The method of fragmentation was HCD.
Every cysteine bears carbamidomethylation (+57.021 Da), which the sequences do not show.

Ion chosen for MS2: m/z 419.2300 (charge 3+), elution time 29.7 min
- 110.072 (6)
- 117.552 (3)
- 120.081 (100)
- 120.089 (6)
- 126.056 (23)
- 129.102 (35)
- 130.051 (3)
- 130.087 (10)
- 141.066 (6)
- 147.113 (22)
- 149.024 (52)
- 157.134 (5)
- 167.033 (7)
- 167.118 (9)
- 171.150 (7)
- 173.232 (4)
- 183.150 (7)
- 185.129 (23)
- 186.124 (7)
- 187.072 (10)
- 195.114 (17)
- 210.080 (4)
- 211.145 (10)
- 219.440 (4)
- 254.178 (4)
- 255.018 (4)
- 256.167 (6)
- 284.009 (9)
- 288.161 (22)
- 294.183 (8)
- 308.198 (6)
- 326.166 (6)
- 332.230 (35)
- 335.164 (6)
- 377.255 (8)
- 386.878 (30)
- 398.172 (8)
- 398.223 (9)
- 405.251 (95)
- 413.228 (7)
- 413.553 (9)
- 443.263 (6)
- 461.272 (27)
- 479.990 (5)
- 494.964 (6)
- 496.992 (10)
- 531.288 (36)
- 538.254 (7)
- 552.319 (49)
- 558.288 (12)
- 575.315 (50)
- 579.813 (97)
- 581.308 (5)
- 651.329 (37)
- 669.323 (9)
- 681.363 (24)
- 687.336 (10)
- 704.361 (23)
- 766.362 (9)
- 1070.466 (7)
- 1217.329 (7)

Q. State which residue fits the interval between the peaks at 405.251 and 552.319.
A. Here the gap is 147.068, a match for phenylalanine (F) with its residue mass of 147.068.

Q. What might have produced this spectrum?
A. PPPLFENEGKK [firm]

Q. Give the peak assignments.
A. {"120.081": "immonium F", "129.102": "y1-H2O+", "130.087": "y1-NH3+", "147.113": "y1+", "167.118": "a2+", "183.150": "PL-CO internal", "186.124": "GK internal", "187.072": "EG internal", "195.114": "b2+", "211.145": "PL internal", "288.161": "y5++", "308.198": "PPL internal", "332.230": "y3+", "377.255": "a4+", "386.878": "y10+++", "405.251": "b4+", "413.228": "parent-H2O+++", "413.553": "parent-NH3+++", "443.263": "y4-H2O+", "461.272": "y4+", "531.288": "y9++", "552.319": "b5+", "558.288": "y5-NH3+", "575.315": "y5+", "579.813": "y10++", "681.363": "b6+", "687.336": "y6-NH3+", "704.361": "y6+"}